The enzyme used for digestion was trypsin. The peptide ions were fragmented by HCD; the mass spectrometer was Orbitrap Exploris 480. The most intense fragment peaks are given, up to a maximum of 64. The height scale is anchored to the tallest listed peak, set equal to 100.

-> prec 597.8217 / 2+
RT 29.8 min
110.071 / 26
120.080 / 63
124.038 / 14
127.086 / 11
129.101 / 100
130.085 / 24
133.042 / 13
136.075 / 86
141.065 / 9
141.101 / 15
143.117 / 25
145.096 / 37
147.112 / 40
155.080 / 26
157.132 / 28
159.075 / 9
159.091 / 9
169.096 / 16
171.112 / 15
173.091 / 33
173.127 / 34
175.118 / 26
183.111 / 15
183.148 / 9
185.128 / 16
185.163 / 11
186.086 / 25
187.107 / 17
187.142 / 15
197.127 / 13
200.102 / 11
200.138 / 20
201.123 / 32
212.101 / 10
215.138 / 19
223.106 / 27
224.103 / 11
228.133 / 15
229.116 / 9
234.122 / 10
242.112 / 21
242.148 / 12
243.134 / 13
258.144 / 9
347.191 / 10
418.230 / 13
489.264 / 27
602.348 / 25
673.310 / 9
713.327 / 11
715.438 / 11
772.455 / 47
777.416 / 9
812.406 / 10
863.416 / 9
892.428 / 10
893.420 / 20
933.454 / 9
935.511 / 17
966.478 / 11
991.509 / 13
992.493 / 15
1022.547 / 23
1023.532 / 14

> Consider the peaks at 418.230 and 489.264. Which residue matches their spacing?
The spacing comes out at 71.034. That corresponds to alanine (A), residue mass 71.037.

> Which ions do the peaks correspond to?
y1 +K = 147.112; y3 +AE = 347.191; y4 +A = 418.230; y5 +A = 489.264; y6 +I = 602.348; y7 +L = 715.438; y8 +G = 772.455; y9 +Y = 935.511; y10 +S = 1022.547; b2 +AT = 173.091; b8 = 777.416; y1-H2O = 129.101; y1-NH3 = 130.085; y2-H2O = 258.144; b2-H2O = 155.080; b3-H2O = 242.112; a2 = 145.096; imm(Y) = 136.075

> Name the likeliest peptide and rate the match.
  ATSYGLIAAAEK | confident, 99%

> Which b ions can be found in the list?
b2 and b8.

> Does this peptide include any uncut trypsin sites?
Count: 0.

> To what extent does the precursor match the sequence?
Theory gives m/z 597.8219; the error is then -0.3 ppm.

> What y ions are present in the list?
y1, y3, y4, y5, y6, y7, y8, y9 and y10.